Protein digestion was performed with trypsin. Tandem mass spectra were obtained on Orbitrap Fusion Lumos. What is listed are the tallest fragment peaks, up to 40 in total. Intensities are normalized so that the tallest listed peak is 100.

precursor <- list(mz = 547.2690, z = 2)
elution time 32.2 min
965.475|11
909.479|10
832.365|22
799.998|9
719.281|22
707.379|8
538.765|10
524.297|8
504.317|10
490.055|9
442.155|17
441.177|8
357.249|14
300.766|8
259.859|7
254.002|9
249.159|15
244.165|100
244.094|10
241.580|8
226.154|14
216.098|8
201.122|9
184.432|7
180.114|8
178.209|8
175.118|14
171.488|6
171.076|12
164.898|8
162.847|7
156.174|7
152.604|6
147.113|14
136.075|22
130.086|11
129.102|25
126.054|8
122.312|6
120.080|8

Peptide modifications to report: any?
Nope.

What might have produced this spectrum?
QSNEMFLPK
Posterior probability: 0.99

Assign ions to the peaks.
120.080 -> imm F, 129.102 -> y(1)-H2O, 130.086 -> y(1)-NH3, 147.113 -> y(1), 216.098 -> b(2), 226.154 -> y(2)-H2O, 244.094 -> internal NE, 244.165 -> y(2), 357.249 -> y(3), 442.155 -> b(4)-NH3, 504.317 -> y(4), 719.281 -> b(6)-H2O, 832.365 -> b(7)-H2O, 965.475 -> y(8)

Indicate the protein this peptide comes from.
Ribosomal RNA small subunit methyltransferase E (Fjoh_4594, A5FB28), residues 133 to 141.

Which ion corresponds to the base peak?
m/z 244.165 = y(2); the last 2 residues (PK), charge 1+.